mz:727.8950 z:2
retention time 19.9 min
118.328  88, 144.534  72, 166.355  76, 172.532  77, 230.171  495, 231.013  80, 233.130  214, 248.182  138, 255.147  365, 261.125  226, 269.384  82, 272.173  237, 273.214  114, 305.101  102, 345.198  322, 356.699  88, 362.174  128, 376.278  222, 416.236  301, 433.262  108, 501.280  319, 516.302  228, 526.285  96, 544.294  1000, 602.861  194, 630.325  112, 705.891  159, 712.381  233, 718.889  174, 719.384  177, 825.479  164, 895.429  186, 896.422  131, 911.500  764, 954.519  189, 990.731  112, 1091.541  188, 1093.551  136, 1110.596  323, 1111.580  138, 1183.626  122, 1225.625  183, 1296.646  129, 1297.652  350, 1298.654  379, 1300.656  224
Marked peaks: whole tag 230.171; y2-NH3 255.147; y2 272.173; b1 345.198; b2 416.236; y4 501.280; a3 516.302; b3-H2O 526.285; b3 544.294; y5 630.325; b5 712.381; precursor-H2O++ 718.889; precursor-NH3++ 719.384; b6 825.479; y8 911.500; b7 954.519; y10 1110.596; b9 1183.626
Candidate sequences:
1. (tmt)-DAQPALETQPR [0.99]
Modified residues: a TMT 6/10/11-plex tag on the N-terminus
Molecular formula: C59[13C]4H104N17[15N]O21
Calculated monoisotopic mass: 1453.7728 Da
Mass error: +1.8 ppm
Intensity explained: 57%
Bond coverage: 7 of 10
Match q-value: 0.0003
Observed mass: 1453.775 Da

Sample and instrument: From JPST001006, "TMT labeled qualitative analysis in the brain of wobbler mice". The analysed material came from Mus musculus. Recorded for this sample: material: brain; tmt mix: wobbler and wild type; fraction: 12. Peptides were produced with trypsin as the protease. The mass spectrometer used for acquisition was Q Exactive.